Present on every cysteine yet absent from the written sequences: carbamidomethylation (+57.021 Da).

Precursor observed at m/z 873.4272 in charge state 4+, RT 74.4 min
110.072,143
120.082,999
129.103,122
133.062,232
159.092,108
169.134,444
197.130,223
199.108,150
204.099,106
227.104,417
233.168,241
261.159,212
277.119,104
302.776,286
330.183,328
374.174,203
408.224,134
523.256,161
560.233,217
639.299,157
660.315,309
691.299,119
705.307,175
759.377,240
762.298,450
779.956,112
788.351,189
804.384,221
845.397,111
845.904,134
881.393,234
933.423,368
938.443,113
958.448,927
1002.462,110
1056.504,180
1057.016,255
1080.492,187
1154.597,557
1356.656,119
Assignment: IFEEDAVEFISVPVPEFADSDPANIVHDFNK (confidence 90%)
Mods: none
Chemical formula: C160H232N36O52
Theoretical neutral mass: 3489.6616 Da
Mass error: +5.2 ppm
Bond coverage: 14 of 30
Order not fixed by the main ion series: I1-F2, E3-A6, I10-V12, P13-V14, P15-E16, F17-D19, S20-D21, P22-I25, F29-K31
Explained peaks:
408.224: y3
523.256: y4
660.315: y5
759.377: y6
1154.597: y10
1356.656: y12
845.397: y15++
958.448: y17++
639.299: y17+++
1056.504: y19++
261.159: b2
705.307: b6
804.384: b7
933.423: b8
1080.492: b9
129.103: y1-H2O
233.168: a2
169.134: VP-CO internal
197.130: VP internal
199.108: PE-CO internal
227.104: PE internal
277.119: FE internal
374.174: PEF internal
560.233: PEFAD internal
110.072: H immonium
120.082: F immonium
845.904: y15++ M+1

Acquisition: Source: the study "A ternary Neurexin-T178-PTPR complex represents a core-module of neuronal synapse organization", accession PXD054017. The study's record names Mus musculus and Rattus norvegicus. The digesting enzyme was trypsin. Fragment ions were generated by HCD.